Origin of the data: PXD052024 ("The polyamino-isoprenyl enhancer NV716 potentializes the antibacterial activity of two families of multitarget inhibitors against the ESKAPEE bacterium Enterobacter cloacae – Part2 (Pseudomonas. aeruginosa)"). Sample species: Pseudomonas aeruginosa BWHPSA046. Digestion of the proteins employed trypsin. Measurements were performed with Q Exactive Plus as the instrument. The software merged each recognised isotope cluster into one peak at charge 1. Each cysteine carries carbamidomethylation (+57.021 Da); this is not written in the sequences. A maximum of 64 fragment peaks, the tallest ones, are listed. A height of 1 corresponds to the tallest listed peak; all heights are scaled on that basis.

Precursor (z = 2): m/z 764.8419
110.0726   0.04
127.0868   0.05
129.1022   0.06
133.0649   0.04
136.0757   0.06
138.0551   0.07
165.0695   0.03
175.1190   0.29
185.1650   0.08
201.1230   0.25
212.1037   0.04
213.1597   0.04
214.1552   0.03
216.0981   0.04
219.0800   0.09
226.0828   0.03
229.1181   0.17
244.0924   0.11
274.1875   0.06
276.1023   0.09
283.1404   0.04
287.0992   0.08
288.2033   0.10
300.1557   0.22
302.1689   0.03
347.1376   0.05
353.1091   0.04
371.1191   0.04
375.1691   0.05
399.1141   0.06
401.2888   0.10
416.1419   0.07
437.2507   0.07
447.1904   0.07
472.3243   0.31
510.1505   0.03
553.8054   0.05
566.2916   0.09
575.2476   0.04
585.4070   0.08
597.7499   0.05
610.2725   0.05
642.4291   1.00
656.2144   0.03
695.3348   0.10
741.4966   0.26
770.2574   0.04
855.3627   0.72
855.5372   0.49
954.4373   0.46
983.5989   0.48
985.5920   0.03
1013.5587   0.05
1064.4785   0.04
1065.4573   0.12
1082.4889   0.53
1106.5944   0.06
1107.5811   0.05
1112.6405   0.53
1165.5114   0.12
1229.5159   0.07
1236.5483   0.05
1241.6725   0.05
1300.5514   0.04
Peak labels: 136.0757 imm(Y), 175.1190 y1, 201.1230 a2, 229.1181 b2, 274.1875 y2, 300.1557 b3, 347.1376 int AM[+15.9949]Q, 375.1691 int M[+15.9949]QV, 437.2507 y3, 447.1904 b4, 566.2916 y4, 575.2476 b5, 695.3348 y5, 855.3627 y6, 954.4373 y7, 1064.4785 y8-H2O, 1065.4573 y8-NH3, 1082.4889 y8, 1229.5159 y9, 1300.5514 y10
ID: DLAM[+15.9949]QVCEEYVR, almost certain
Mods: oxidation on M4
Chemical formula: C63H101N17O23S2
Calculated monoisotopic mass: 1527.6698 Da
Precursor mass error: -0.3 ppm
Cleavages seen: 10 of 11
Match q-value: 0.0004
Protein match: 2-dehydro-3-deoxyphosphooctonate aldolase (kdsA, Q9ZFK4)
Residues: 32-43
Taxon: Pseudomonas aeruginosa
Stretches of unproven order: D1-L2